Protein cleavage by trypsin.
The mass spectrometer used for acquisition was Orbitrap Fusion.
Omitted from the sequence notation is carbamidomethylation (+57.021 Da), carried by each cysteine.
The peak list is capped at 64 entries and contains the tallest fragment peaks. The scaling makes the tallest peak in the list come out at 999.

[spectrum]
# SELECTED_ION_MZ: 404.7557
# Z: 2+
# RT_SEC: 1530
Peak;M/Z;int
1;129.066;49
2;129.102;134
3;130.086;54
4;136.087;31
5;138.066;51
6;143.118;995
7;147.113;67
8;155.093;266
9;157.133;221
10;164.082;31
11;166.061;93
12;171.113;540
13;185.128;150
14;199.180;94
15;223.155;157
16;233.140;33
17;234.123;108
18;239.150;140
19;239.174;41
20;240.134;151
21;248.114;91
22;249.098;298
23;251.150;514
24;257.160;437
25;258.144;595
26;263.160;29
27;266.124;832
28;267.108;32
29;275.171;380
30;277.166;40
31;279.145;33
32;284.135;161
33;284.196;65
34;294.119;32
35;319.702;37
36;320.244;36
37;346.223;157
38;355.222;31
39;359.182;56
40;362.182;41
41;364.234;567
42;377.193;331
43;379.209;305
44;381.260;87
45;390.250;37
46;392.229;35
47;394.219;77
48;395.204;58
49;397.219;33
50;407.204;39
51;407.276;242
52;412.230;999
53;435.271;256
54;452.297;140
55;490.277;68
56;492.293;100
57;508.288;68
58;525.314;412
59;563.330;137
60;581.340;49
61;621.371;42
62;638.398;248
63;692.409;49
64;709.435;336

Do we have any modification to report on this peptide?
None.

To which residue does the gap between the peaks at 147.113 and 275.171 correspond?
Taking the difference yields 128.058, in agreement with glutamine (Q), residue mass 128.059.

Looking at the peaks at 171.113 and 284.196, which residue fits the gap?
It works out to 113.083, which fits leucine or isoleucine (L/I) (residue mass 113.084).

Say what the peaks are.
ion	m/z
y1-H2O	129.102
y1-NH3	130.086
a2	143.118
y1	147.113
int(AL-CO)	157.133
b2	171.113
int(AL)	185.128
int(LH-CO)	223.155
int(LH)	251.150
y2-H2O	257.160
y2-NH3	258.144
y4 2+	263.160
int(HQ)	266.124
y2	275.171
b3	284.196
y5 2+	319.702
y6 2+	355.222
int(LLH)	364.234
int(LHQ)	379.209
y3-H2O	394.219
y3-NH3	395.204
y3	412.230
int(ALLH)	435.271
int(LLHQ)	492.293
y4-NH3	508.288
y4	525.314
y5-NH3	621.371
y5	638.398
y6-NH3	692.409
y6	709.435

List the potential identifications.
VALLHQK (99%)

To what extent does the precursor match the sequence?
The mass error is +0.2 ppm, as the calculated m/z is 404.7556.

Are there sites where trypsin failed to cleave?
No missed sites.